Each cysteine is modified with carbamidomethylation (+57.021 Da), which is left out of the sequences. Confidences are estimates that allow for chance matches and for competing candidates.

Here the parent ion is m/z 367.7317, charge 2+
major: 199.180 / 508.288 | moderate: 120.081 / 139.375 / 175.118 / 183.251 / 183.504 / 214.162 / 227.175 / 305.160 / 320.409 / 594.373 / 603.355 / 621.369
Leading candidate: LLAHLPA
Match probability: 50%
Competing matches: something unlisted, 50%
Measured neutral mass: 733.449 Da
Fragment matches:
m/z 199.18: a2
m/z 227.18: b2
m/z 508.29: y5
m/z 621.37: y6

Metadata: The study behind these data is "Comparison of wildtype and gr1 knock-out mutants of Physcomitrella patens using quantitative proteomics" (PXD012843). Material from Physcomitrium patens was analysed. Conditions of this sample: material: protonema; treatment: high light; time: 1 h; mixed genotypes: wild type background (plastid roGFP2 sensor line) and gr1 knockout. The digest was prepared with trypsin. The instrument was Q Exactive, and the fragmentation method was HCD.